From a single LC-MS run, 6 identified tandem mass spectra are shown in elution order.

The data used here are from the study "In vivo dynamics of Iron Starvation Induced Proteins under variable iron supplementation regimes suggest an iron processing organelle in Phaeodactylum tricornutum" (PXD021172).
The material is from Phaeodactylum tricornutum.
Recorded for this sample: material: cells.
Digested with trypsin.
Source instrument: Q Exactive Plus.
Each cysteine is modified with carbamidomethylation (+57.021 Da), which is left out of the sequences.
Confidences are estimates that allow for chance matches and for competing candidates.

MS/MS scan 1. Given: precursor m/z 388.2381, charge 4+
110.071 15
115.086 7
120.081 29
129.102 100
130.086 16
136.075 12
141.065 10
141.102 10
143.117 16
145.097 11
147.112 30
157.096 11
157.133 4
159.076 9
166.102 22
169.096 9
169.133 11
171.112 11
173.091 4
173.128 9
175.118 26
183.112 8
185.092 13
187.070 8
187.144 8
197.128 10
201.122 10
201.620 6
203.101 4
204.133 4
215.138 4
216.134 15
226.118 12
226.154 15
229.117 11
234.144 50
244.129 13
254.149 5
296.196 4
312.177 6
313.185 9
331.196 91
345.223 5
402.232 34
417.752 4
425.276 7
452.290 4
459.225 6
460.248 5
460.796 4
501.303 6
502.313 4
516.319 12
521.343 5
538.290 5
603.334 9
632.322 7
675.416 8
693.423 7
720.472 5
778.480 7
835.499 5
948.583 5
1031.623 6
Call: LDKPKPVVATVAPSK
Posterior probability: 0.99
Peak assignments:
110.071 15 ?
115.086 7 ?
120.081 29 ?
129.102 100 y1-H2O
130.086 16 y1-NH3
136.075 12 ?
141.065 10 ?
141.102 10 internal AP-CO
143.117 16 internal VA-CO
145.097 11 internal AT-CO
147.112 30 y1
157.096 11 y3-H2O(2+)
157.133 4 ?
159.076 9 ?
166.102 22 y3(2+)
169.096 9 internal AP
169.133 11 internal PV-CO
171.112 11 internal VA
173.091 4 internal AT
173.128 9 ?
175.118 26 ?
183.112 8 ?
185.092 13 internal PS
187.070 8 ?
187.144 8 ?
197.128 10 internal PV
201.122 10 a2
201.620 6 y4(2+)
203.101 4 ?
204.133 4 ?
215.138 4 ?
216.134 15 y2-H2O
226.118 12 ?
226.154 15 internal KP
229.117 11 b2
234.144 50 y2
244.129 13 internal DK
254.149 5 ?
296.196 4 internal PVV
312.177 6 ?
313.185 9 y3-H2O
331.196 91 y3
345.223 5 ?
402.232 34 y4
417.752 4 ?
425.276 7 ?
452.290 4 ?
459.225 6 ?
460.248 5 ?
460.796 4 ?
501.303 6 y5
502.313 4 ?
516.319 12 b10-H2O(2+)
521.343 5 internal PKPVV
538.290 5 ?
603.334 9 ?
632.322 7 ?
675.416 8 ?
693.423 7 ?
720.472 5 ?
778.480 7 b7
835.499 5 ?
948.583 5 b9
1031.623 6 b10-H2O

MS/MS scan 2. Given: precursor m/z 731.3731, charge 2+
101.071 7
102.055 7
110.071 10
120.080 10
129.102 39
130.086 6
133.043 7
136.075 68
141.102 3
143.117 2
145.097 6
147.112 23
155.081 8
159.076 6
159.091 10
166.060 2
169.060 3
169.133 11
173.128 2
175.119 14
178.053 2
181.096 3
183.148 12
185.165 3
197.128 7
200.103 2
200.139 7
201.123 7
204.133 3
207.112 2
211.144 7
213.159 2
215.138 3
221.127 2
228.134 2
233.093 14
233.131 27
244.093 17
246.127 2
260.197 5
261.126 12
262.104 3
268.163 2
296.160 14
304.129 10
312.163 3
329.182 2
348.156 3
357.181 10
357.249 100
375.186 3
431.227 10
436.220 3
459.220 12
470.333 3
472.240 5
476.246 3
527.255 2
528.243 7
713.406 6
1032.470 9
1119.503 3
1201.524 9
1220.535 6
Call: KLTSPDVLSCEGR
Posterior probability: 0.90
Peak assignments:
101.071 7 ?
102.055 7 imm(E)
110.071 10 ?
120.080 10 ?
129.102 39 ?
130.086 6 ?
133.043 7 imm(C(cam))
136.075 68 ?
141.102 3 ?
143.117 2 ?
145.097 6 ?
147.112 23 ?
155.081 8 ?
159.076 6 ?
159.091 10 ?
166.060 2 ?
169.060 3 ?
169.133 11 ?
173.128 2 ?
175.119 14 y1
178.053 2 ?
181.096 3 ?
183.148 12 ?
185.165 3 ?
197.128 7 ?
200.103 2 ?
200.139 7 ?
201.123 7 ?
204.133 3 ?
207.112 2 ?
211.144 7 ?
213.159 2 ?
215.138 3 ?
221.127 2 ?
228.134 2 ?
233.093 14 ?
233.131 27 ?
244.093 17 ?
246.127 2 ?
260.197 5 ?
261.126 12 ?
262.104 3 ?
268.163 2 ?
296.160 14 ?
304.129 10 ?
312.163 3 ?
329.182 2 ?
348.156 3 ?
357.181 10 ?
357.249 100 ?
375.186 3 ?
431.227 10 ?
436.220 3 ?
459.220 12 ?
470.333 3 ?
472.240 5 ?
476.246 3 ?
527.255 2 ?
528.243 7 ?
713.406 6 ?
1032.470 9 y9
1119.503 3 y10
1201.524 9 ?
1220.535 6 y11

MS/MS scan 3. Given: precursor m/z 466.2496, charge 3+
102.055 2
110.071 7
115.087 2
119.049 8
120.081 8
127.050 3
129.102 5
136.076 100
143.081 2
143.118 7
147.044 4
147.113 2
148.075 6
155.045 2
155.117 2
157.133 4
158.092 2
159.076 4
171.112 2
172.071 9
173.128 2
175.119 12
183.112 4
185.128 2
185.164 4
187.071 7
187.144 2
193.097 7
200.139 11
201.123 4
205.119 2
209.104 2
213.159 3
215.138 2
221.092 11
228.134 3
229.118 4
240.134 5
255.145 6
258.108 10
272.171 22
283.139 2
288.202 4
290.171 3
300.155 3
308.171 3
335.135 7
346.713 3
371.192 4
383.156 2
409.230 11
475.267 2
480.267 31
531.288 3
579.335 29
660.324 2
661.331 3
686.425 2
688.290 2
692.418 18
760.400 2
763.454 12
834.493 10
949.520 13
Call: YGNIDAALVAHPR
Posterior probability: 0.99
Peak assignments:
102.055 2 ?
110.071 7 imm(H)
115.087 2 internal AA-CO
119.049 8 ?
120.081 8 ?
127.050 3 ?
129.102 5 ?
136.076 100 imm(Y)
143.081 2 internal AA
143.118 7 internal VA-CO
147.044 4 ?
147.113 2 ?
148.075 6 ?
155.045 2 ?
155.117 2 ?
157.133 4 internal AL-CO
158.092 2 y1-NH3
159.076 4 internal DA-CO
171.112 2 internal VA
172.071 9 internal GN
173.128 2 ?
175.119 12 y1
183.112 4 ?
185.128 2 internal AL
185.164 4 internal LV-CO
187.071 7 internal DA
187.144 2 ?
193.097 7 a2
200.139 11 internal NI-CO
201.123 4 internal ID-CO
205.119 2 y3(2+)
209.104 2 internal AH
213.159 3 internal LV
215.138 2 ?
221.092 11 b2
228.134 3 internal NI
229.118 4 internal ID
240.134 5 ?
255.145 6 y2-NH3
258.108 10 internal DAA
272.171 22 y2
283.139 2 ?
288.202 4 ?
290.171 3 y5(2+)
300.155 3 internal IDA
308.171 3 internal VAH
335.135 7 b3
346.713 3 y6(2+)
371.192 4 internal IDAA
383.156 2 ?
409.230 11 y3
475.267 2 y9(2+)
480.267 31 y4
531.288 3 ?
579.335 29 y5
660.324 2 ?
661.331 3 ?
686.425 2 ?
688.290 2 b7-NH3
692.418 18 y6
760.400 2 ?
763.454 12 y7
834.493 10 y8
949.520 13 y9

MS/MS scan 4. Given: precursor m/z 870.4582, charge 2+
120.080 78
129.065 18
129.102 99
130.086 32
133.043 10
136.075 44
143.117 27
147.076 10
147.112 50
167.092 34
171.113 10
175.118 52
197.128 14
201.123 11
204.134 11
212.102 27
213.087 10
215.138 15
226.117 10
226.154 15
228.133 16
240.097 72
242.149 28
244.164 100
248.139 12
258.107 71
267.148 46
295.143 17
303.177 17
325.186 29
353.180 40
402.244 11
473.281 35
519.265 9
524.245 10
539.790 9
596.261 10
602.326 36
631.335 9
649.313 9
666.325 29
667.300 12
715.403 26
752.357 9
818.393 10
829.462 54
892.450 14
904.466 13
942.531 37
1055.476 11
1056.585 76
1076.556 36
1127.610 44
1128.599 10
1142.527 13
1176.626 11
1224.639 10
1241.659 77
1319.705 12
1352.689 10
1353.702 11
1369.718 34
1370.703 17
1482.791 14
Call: EQLQNANLNLEAVQR
Posterior probability: 0.99
Peak assignments:
120.080 78 ?
129.065 18 ?
129.102 99 ?
130.086 32 ?
133.043 10 ?
136.075 44 ?
143.117 27 internal AV-CO
147.076 10 ?
147.112 50 ?
167.092 34 ?
171.113 10 internal AV
175.118 52 y1
197.128 14 ?
201.123 11 ?
204.134 11 ?
212.102 27 ?
213.087 10 ?
215.138 15 ?
226.117 10 ?
226.154 15 ?
228.133 16 internal NL
240.097 72 b2-H2O
242.149 28 internal QL
244.164 100 ?
248.139 12 ?
258.107 71 b2
267.148 46 ?
295.143 17 ?
303.177 17 y2
325.186 29 ?
353.180 40 b3-H2O
402.244 11 y3
473.281 35 y4
519.265 9 ?
524.245 10 ?
539.790 9 ?
596.261 10 b5-NH3
602.326 36 y5
631.335 9 ?
649.313 9 ?
666.325 29 b6-H2O
667.300 12 b6-NH3
715.403 26 y6
752.357 9 ?
818.393 10 ?
829.462 54 y7
892.450 14 ?
904.466 13 ?
942.531 37 y8
1055.476 11 ?
1056.585 76 y9
1076.556 36 ?
1127.610 44 y10
1128.599 10 ?
1142.527 13 ?
1176.626 11 ?
1224.639 10 y11-NH3
1241.659 77 y11
1319.705 12 ?
1352.689 10 y12-NH3
1353.702 11 y12-NH3+i
1369.718 34 y12
1370.703 17 ?
1482.791 14 y13

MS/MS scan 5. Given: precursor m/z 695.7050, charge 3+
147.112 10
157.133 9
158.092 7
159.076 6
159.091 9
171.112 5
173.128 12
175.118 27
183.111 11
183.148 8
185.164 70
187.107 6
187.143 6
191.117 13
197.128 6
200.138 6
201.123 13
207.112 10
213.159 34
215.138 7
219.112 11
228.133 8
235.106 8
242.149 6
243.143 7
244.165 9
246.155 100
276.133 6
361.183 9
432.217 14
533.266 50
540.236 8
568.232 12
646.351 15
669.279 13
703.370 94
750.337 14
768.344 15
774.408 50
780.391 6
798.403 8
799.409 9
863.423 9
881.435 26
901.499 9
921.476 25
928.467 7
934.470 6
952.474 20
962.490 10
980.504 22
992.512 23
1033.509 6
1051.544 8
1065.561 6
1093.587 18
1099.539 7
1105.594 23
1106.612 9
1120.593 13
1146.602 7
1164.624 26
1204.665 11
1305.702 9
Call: IVSIDDHTVLAFAGLTADAR
Posterior probability: 0.99
Peak assignments:
147.112 10 ?
157.133 9 ?
158.092 7 y1-NH3
159.076 6 ?
159.091 9 ?
171.112 5 internal GL
173.128 12 internal SI-CO
175.118 27 y1
183.111 11 internal SI-H2O
183.148 8 ?
185.164 70 a2
187.107 6 internal VS
187.143 6 internal LT-CO
191.117 13 internal AF-CO
197.128 6 internal LT-H2O
200.138 6 ?
201.123 13 internal SI
207.112 10 ?
213.159 34 b2
215.138 7 internal LT
219.112 11 internal AF
228.133 8 ?
235.106 8 ?
242.149 6 internal AGL
243.143 7 ?
244.165 9 ?
246.155 100 y2
276.133 6 internal FAG
361.183 9 y3
432.217 14 y4
533.266 50 y5
540.236 8 ?
568.232 12 ?
646.351 15 y6
669.279 13 ?
703.370 94 y7
750.337 14 ?
768.344 15 ?
774.408 50 y8
780.391 6 b7
798.403 8 ?
799.409 9 ?
863.423 9 b8-H2O
881.435 26 b8
901.499 9 ?
921.476 25 y9
928.467 7 y18-NH3(2+)
934.470 6 ?
952.474 20 ?
962.490 10 b9-H2O
980.504 22 b9
992.512 23 y10
1033.509 6 ?
1051.544 8 ?
1065.561 6 ?
1093.587 18 b10
1099.539 7 ?
1105.594 23 y11
1106.612 9 ?
1120.593 13 ?
1146.602 7 b11-H2O
1164.624 26 b11
1204.665 11 y12
1305.702 9 y13

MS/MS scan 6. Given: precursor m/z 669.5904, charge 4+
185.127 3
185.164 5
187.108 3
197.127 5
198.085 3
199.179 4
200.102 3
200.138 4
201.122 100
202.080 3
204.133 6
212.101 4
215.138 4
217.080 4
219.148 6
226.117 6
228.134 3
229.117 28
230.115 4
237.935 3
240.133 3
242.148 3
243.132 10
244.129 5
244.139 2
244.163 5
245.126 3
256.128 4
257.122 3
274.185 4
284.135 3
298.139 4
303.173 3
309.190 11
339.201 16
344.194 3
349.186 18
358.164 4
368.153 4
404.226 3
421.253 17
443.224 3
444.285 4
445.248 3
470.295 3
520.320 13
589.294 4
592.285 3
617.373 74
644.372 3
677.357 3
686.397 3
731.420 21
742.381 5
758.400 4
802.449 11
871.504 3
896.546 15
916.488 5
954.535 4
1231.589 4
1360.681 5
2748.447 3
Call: DLEGAQTMIDKIIDDTNANPVFVR
Posterior probability: 0.90
Peak assignments:
185.127 3 ?
185.164 5 ?
187.108 3 ?
197.127 5 internal PV
198.085 3 ?
199.179 4 ?
200.102 3 internal AQ
200.138 4 ?
201.122 100 a2
202.080 3 ?
204.133 6 ?
212.101 4 internal NP
215.138 4 internal LE-CO
217.080 4 internal DT
219.148 6 ?
226.117 6 ?
228.134 3 ?
229.117 28 b2
230.115 4 ?
237.935 3 ?
240.133 3 ?
242.148 3 ?
243.132 10 internal LE
244.129 5 internal DK
244.139 2 ?
244.163 5 ?
245.126 3 ?
256.128 4 ?
257.122 3 internal GAQ
274.185 4 y2
284.135 3 ?
298.139 4 ?
303.173 3 ?
309.190 11 y5(2+)
339.201 16 ?
344.194 3 internal PVF
349.186 18 ?
358.164 4 b3
368.153 4 ?
404.226 3 y3-NH3
421.253 17 y3
443.224 3 ?
444.285 4 ?
445.248 3 ?
470.295 3 internal IDKI
520.320 13 y4
589.294 4 ?
592.285 3 ?
617.373 74 y5
644.372 3 ?
677.357 3 ?
686.397 3 ?
731.420 21 y6
742.381 5 ?
758.400 4 ?
802.449 11 y7
871.504 3 ?
896.546 15 ?
916.488 5 y8
954.535 4 ?
1231.589 4 ?
1360.681 5 y12
2748.447 3 ?